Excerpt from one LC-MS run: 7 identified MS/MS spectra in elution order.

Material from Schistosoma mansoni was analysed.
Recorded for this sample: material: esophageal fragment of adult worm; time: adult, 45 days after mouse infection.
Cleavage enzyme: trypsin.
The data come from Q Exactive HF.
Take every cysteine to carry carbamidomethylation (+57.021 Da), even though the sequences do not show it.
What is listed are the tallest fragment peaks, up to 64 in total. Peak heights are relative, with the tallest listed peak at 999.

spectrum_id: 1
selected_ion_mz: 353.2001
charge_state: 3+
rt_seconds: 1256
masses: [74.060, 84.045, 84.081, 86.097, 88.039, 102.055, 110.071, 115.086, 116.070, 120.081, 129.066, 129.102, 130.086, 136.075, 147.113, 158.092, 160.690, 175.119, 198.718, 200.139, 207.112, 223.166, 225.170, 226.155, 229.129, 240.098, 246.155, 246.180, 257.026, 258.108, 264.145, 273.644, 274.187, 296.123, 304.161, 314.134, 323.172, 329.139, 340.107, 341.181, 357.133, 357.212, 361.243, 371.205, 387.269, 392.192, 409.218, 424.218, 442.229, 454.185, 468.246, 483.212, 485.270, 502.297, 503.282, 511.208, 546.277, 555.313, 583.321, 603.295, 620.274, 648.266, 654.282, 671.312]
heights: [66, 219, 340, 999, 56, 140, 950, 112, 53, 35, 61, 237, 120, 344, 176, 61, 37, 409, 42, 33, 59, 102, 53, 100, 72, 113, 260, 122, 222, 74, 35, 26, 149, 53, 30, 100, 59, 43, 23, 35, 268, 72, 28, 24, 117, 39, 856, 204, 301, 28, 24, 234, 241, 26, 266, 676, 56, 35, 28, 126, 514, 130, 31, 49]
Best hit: KPDTIEQVK
Conf.: near certain, 99%
Next best: none
Formula: C46H80N12O16; Bonds covered: 6 of 8; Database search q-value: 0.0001; Taxon: Schistosoma mansoni; Neutral mass: 1056.578 Da
Annotation: [(74.060, "y1(2+)"), (84.045, "imm E-H2O"), (84.081, "imm K-NH3"), (86.097, "imm L/I"), (88.039, "imm D"), (102.055, "imm E"), (129.102, "y1-H2O"), (130.086, "y1-NH3"), (147.113, "y1"), (226.155, "b2"), (246.180, "y2"), (296.123, "internal PDT-H2O"), (314.134, "internal PDT"), (323.172, "b3-H2O"), (341.181, "b3"), (357.212, "y3-NH3"), (424.218, "b4-H2O"), (442.229, "b4"), (485.270, "y4-H2O"), (503.282, "y4"), (555.313, "b5")]

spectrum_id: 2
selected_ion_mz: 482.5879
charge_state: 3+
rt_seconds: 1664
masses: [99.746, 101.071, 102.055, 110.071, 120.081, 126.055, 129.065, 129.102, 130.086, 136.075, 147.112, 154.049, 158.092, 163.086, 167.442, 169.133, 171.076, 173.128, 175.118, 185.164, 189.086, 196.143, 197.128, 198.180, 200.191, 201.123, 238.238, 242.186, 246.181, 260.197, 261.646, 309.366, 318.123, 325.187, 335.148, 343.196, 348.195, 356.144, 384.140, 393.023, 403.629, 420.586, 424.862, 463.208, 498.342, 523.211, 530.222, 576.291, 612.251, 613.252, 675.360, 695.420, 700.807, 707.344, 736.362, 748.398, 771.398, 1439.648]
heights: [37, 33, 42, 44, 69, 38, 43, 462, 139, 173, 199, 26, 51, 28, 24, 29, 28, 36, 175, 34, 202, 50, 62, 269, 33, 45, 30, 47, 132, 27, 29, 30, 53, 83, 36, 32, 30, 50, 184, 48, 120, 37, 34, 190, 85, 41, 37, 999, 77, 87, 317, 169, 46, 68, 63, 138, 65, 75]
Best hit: LKDTQNAVLQCR
Conf.: near certain, 98%
Next best: none
Formula: C59H104N20O20S; Bonds covered: 6 of 11; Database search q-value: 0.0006; Taxon: Schistosoma mansoni; Neutral mass: 1444.742 Da
Annotation: [(101.071, "imm Q"), (158.092, "y1-NH3"), (175.118, "y1"), (242.186, "b2"), (318.123, "y2-NH3"), (335.148, "y2"), (463.208, "y3"), (576.291, "y4"), (675.360, "y5"), (771.398, "b7")]

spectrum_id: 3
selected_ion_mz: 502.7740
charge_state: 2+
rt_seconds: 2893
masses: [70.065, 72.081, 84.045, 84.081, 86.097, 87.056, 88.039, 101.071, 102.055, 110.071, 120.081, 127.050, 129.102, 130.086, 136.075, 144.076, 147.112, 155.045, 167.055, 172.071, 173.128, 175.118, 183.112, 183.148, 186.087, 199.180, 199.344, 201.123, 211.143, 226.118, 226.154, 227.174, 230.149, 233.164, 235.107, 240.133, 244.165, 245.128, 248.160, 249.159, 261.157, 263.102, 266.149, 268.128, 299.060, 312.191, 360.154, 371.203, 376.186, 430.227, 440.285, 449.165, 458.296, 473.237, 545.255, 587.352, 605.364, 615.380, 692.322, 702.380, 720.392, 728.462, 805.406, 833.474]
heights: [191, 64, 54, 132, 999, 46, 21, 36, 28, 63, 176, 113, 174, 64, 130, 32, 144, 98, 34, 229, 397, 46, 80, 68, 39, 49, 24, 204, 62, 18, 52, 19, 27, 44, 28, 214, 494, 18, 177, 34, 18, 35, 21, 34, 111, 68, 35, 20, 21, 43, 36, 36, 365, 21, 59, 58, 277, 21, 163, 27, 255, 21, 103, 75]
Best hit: GNIDFPLTK
Conf.: near certain, 99%
Next best: none
Formula: C46H73N11O14; Bonds covered: 6 of 8; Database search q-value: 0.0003; Taxon: Schistosoma mansoni; Neutral mass: 1003.533 Da
Annotation: [(70.065, "imm P"), (84.081, "imm K-NH3"), (86.097, "imm L/I"), (87.056, "imm N"), (88.039, "imm D"), (120.081, "imm F"), (129.102, "y1-H2O"), (130.086, "y1-NH3"), (144.076, "a2"), (147.112, "y1"), (155.045, "b2-NH3"), (172.071, "b2"), (183.148, "internal PL-CO"), (211.143, "internal PL"), (230.149, "y2-H2O"), (235.107, "internal DF-CO"), (245.128, "internal FP"), (248.160, "y2"), (263.102, "internal DF"), (268.128, "b3-NH3"), (312.191, "internal PLT"), (360.154, "internal DFP"), (376.186, "internal IDF"), (440.285, "y4-H2O"), (458.296, "y4"), (473.237, "internal IDFP"), (587.352, "y5-H2O"), (605.364, "y5"), (702.380, "y6-H2O"), (720.392, "y6"), (833.474, "y7")]
Another precursor seems to contribute: SLIFDADPK (2+), giving b2 201.123, y2 244.165, y4 430.227, y5 545.255, y6 692.322, y7 805.406

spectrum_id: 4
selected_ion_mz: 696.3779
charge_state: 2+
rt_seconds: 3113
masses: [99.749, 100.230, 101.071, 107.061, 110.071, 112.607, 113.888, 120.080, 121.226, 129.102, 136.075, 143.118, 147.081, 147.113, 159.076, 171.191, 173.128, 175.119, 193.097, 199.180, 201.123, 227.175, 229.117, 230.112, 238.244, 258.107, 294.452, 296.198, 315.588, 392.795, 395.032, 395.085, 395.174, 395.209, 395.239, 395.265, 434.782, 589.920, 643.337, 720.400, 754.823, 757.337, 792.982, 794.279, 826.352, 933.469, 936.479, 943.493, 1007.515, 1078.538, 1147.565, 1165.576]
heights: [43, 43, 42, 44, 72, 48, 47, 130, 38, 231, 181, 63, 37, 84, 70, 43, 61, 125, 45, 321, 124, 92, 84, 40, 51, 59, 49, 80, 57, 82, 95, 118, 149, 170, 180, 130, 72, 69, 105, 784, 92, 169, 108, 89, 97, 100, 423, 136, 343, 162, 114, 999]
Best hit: LISAASEPISFTR
Conf.: near certain, 99%
Next best: none
Formula: C62H102N16O20; Bonds covered: 6 of 12; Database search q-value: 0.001; Taxon: Schistosoma mansoni; Neutral mass: 1390.741 Da
Annotation: [(120.080, "imm F"), (159.076, "internal SA"), (173.128, "internal IS-CO"), (175.119, "y1"), (199.180, "a2"), (201.123, "internal IS"), (227.175, "b2"), (230.112, "internal SAA"), (296.198, "b3-H2O"), (720.400, "y6"), (936.479, "y8"), (1007.515, "y9"), (1078.538, "y10"), (1147.565, "y11-H2O"), (1165.576, "y11")]

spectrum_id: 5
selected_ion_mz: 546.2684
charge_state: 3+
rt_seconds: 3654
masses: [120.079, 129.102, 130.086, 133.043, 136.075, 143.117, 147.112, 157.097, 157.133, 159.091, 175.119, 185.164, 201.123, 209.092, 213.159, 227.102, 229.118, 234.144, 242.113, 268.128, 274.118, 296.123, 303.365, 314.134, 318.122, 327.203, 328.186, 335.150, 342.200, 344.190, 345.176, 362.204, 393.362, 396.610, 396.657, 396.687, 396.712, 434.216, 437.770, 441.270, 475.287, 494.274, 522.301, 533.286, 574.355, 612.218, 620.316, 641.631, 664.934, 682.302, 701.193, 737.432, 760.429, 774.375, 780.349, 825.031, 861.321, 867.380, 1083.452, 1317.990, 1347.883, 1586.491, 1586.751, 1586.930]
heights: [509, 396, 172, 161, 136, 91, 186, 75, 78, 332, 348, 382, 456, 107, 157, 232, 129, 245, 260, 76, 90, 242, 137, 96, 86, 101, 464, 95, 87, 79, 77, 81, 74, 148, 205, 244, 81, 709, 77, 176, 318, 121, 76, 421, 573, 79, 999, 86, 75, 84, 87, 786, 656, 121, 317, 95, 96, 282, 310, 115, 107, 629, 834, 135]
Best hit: LVDLLSESCSVVCR
Conf.: very likely, 90%
Next best: none
Formula: C67H117N19O24S2; Bonds covered: 11 of 13; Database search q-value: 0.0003; Neutral mass: 1635.783 Da
Annotation: [(133.043, "imm C(cam)"), (175.119, "y1"), (185.164, "a2"), (213.159, "b2"), (318.122, "y2-NH3"), (328.186, "b3"), (335.150, "y2"), (342.200, "internal DLL"), (434.216, "y3"), (441.270, "b4"), (533.286, "y4"), (620.316, "y5"), (780.349, "y6"), (867.380, "y7"), (1083.452, "y9")]

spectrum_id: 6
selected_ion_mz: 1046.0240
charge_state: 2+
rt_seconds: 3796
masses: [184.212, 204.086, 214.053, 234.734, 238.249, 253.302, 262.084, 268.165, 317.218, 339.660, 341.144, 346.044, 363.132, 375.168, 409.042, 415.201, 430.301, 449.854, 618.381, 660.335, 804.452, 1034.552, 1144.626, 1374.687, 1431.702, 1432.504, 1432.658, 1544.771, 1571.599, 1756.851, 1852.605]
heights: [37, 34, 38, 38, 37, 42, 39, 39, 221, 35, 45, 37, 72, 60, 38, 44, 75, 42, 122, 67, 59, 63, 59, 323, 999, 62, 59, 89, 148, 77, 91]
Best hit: LATM(+15.99)NLGPQDETWSTLGLK
Conf.: very likely, 90%
Next best: none
Formula: C91H147N23O31S; Bonds covered: 8 of 18; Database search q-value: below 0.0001; Taxon: Schistosoma mansoni; Neutral mass: 2090.033 Da
Annotation: [(262.084, "internal M(+15.99)N"), (268.165, "b3-H2O"), (317.218, "y3"), (341.144, "internal PQD"), (363.132, "internal TM(+15.99)N"), (375.168, "internal M(+15.99)NL"), (415.201, "b4-H2O"), (430.301, "y4"), (618.381, "y6"), (660.335, "b6"), (804.452, "y7"), (1034.552, "y9"), (1374.687, "y12"), (1431.702, "y13"), (1544.771, "y14")]

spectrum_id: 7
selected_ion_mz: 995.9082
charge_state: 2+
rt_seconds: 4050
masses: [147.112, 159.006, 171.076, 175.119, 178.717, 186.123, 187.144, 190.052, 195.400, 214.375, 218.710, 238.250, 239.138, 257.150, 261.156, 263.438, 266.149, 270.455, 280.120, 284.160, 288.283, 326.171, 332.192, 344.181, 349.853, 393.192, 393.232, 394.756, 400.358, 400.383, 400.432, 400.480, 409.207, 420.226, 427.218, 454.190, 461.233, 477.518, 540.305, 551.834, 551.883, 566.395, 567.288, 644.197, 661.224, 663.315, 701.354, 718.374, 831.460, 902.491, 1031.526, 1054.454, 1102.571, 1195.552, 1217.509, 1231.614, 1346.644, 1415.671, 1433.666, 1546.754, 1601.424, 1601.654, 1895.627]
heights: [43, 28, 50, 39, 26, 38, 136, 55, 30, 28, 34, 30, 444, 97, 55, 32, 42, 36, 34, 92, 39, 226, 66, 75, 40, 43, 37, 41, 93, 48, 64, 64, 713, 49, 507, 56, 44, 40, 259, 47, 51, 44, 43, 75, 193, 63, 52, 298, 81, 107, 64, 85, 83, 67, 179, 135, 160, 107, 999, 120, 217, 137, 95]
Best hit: (+42.01)-M(+15.99)NNNEIYEDFNECLK
Conf.: very likely, 90%
Next best: none
Formula: C83H123N21O32S2; Bonds covered: 7 of 14; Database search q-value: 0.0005; Taxon: Schistosoma mansoni; Neutral mass: 1989.802 Da
Annotation: [(147.112, "y1"), (190.052, "b1"), (420.226, "y3"), (644.197, "b5-NH3"), (661.224, "b5"), (663.315, "y5"), (1054.454, "y8"), (1217.509, "y9")]